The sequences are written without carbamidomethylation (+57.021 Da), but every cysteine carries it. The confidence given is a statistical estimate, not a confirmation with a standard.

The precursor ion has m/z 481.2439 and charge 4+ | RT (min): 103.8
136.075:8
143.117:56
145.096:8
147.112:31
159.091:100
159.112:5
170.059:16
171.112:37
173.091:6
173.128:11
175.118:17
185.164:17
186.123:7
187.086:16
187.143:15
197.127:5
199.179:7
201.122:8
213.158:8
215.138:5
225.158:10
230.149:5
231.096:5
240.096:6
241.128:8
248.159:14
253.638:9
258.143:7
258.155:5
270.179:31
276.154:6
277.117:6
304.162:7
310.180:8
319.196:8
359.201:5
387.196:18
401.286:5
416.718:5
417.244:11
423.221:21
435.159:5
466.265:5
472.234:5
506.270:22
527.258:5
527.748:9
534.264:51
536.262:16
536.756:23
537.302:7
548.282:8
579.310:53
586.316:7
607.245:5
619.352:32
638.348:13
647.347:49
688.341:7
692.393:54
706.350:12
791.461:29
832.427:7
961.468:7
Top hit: TREFLWQEGHTAFATK
Est. probability: 99%
Precursor error: -0.9 ppm; Matched intensity: 43%; Taxon: Sparus aurata; Stretches of unproven order: T1-R2, W6-Q7, G9-H10
Ion assignments:
159.091 → Imm-W
534.264 → b4
647.347 → b5
619.352 → a5
147.112 → y1
536.756 → b8-H2O++
506.270 → a4
387.196 → b3
536.262 → y10-H2O++
248.159 → y2
638.348 → y6
319.196 → y3
241.128 → b2-NH3
537.302 → y5
832.427 → y8
961.468 → y9
359.201 → a3
258.155 → b2
466.265 → y4
230.149 → y2-H2O
416.718 → y8++

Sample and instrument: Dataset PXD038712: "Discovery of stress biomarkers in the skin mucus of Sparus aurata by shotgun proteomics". The specimen is from Sparus aurata. Conditions of this sample: material: skin mucus; treatment: repeated net-handling. Proteolysis was carried out with trypsin. The mass spectrometer was Q Exactive.